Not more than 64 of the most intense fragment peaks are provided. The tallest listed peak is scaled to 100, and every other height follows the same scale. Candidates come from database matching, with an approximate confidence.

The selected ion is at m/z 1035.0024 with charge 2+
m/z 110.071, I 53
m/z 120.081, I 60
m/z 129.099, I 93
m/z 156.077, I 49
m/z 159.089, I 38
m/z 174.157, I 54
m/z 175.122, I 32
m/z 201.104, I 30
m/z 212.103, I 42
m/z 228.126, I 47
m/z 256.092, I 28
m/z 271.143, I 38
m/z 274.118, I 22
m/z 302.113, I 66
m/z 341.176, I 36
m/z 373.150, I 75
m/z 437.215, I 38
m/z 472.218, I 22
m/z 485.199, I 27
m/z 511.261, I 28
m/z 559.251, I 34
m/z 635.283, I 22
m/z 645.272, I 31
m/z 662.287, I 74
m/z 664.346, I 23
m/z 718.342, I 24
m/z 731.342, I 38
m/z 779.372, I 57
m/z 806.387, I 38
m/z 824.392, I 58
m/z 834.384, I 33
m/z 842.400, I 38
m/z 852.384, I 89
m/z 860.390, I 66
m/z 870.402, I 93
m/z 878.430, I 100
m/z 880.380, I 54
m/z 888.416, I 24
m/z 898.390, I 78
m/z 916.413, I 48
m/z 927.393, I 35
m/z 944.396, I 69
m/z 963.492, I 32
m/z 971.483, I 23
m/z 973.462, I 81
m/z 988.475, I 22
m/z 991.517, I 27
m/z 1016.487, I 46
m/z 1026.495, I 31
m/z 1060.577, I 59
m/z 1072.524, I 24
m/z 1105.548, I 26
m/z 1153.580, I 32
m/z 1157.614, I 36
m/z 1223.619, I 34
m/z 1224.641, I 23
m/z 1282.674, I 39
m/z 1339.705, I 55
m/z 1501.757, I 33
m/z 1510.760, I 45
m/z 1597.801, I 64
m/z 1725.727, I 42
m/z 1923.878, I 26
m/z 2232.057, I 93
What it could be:
1. DWAVSGNGPLVLEYETYR (99%)
Mods: none
Chemical formula: C94H137N23O30
Theoretical neutral mass: 2067.9902 Da
Precursor error: +0.0 ppm
Bond coverage: 12 of 17
Measured neutral mass: 2067.990 Da
Residues whose order the peaks leave open: D1-W2, G6-N7, P9-L10, E15-Y17
Interpreted peaks:
- y1, 175.12
- a2, 274.12
- b2, 302.11
- b3, 373.15
- b4, 472.22
- b5, 559.25
- y5, 731.34
- y6, 860.39
- y7, 973.46
- precursor-NH3^2+, 1026.50
- y8, 1072.52
- y10, 1282.67
- y11, 1339.71
- b14, 1501.76
- y13, 1510.76
- y14, 1597.80

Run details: The proteins were cleaved with trypsin.